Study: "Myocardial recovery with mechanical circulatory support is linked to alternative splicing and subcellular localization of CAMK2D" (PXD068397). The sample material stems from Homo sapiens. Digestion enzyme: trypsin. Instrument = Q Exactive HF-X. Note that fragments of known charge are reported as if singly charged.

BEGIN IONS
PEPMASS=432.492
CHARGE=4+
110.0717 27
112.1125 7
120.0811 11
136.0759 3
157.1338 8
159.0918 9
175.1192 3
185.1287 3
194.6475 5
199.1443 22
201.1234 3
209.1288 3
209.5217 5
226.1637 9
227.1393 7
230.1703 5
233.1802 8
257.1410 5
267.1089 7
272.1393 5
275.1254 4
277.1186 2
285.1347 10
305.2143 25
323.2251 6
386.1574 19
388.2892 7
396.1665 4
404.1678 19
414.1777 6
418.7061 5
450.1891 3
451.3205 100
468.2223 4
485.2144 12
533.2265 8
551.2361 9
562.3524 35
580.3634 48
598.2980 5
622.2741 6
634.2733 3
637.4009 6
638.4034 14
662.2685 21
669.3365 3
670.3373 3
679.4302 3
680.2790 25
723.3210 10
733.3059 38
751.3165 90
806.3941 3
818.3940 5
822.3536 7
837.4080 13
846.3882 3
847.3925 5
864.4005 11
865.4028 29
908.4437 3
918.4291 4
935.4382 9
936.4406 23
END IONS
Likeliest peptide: EHHFEAIALVEK[+304.2071]
Confidence: very high
Other possibilities: -
PTMs: a TMTpro tag on K12 | Molecular formula: C73[13C]7H124N18[15N]2O22 | Explained intensity: 71% | Protein's organism: Homo sapiens
Annotated peaks:
451.3205 y1
751.3165 b6
580.3634 y2
733.3059 b6-H2O
562.3524 y2-H2O
110.0717 immonium H
305.2143 tag ion
680.2790 b5
662.2685 b5-H2O
386.1574 b3-H2O
404.1678 b3
485.2144 internal HFEA
120.0811 immonium F
864.4005 b7
723.3210 a6
285.1347 internal HF
935.4382 b8
551.2361 b4
226.1637 y1++
533.2265 b4-H2O
157.1338 internal AI-CO
267.1089 b2
414.1777 internal HFE
257.1410 internal HF-CO
468.2223 b8++
275.1254 internal HH
396.1665 internal HFE-H2O
679.4302 y3
185.1287 internal AI
846.3882 b7-H2O
277.1186 internal FE